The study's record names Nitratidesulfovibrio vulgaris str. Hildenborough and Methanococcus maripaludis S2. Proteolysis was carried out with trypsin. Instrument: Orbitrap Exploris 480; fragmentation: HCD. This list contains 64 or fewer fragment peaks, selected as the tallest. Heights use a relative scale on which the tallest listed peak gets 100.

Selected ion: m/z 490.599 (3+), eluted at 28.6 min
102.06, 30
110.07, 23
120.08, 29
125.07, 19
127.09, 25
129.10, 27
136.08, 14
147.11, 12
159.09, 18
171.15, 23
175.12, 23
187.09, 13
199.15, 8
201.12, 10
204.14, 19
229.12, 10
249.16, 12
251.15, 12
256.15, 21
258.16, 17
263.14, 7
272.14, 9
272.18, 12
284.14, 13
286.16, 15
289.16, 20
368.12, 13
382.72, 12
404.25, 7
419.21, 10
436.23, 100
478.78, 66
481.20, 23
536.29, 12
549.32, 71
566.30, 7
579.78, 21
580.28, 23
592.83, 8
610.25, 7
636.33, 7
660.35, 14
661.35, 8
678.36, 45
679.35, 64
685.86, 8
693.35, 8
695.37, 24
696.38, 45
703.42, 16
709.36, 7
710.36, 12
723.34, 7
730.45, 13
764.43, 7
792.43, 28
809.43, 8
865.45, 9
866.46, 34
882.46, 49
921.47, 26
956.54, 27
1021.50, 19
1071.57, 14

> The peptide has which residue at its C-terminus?
R, arginine.

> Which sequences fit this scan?
1. VVLHDDIEIFNR 0.99

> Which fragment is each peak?
mz,ion
436.23,y3
549.32,y4
679.35,b6
678.36,y5
102.06,immonium E
120.08,immonium F
792.43,b7
921.47,b8
481.20,internal LHDD
110.07,immonium H
171.15,a2
175.12,y1
580.28,y9^2+ M+1
579.78,y9^2+
289.16,y2
1021.50,y8
660.35,y5-H2O
368.12,internal HDD
251.15,internal LH
229.12,internal DI
201.12,internal DI-CO
419.21,y3-NH3
272.14,y2-NH3
199.15,b2
685.86,y11^2+
636.33,y10^2+
764.43,a7

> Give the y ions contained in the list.
y1, y2, y3, y4, y5, y8, y9, y10 and y11.